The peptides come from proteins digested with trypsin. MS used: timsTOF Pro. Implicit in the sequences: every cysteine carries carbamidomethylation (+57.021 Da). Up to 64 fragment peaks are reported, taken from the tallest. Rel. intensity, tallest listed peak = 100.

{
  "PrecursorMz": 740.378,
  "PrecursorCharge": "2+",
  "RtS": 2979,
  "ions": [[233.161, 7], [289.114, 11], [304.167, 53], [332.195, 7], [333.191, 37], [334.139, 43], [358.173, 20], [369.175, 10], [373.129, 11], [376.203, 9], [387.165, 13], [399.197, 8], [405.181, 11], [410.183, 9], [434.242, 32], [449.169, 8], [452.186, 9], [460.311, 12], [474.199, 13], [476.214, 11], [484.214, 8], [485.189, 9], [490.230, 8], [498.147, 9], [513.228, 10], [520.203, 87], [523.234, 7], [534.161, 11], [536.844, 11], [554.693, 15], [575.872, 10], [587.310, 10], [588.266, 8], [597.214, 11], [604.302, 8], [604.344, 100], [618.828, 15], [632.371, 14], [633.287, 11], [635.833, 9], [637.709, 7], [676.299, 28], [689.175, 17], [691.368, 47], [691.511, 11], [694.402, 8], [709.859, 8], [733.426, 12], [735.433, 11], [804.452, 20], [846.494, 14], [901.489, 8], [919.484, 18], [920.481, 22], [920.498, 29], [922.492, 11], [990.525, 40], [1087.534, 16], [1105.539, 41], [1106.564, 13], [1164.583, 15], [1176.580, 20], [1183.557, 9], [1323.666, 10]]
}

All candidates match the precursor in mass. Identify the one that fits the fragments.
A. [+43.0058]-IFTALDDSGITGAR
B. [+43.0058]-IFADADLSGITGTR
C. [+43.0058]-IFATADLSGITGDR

[+43.0058]-IFADADLSGITGTR, labeled B.

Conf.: high
Matched peaks:
b(2)	304.17
y(3)	333.19
int(FAD)	334.14
int(FADA)	405.18
y(4)	434.24
b(4)	490.23
y(6)-NH3	587.31
y(6)	604.34
b(6)	676.30
y(7)	691.37
y(8)	804.45
y(9)-H2O	901.49
y(9)	919.48
y(10)	990.53
y(11)-H2O	1087.53
y(11)	1105.54
y(12)	1176.58
y(13)	1323.67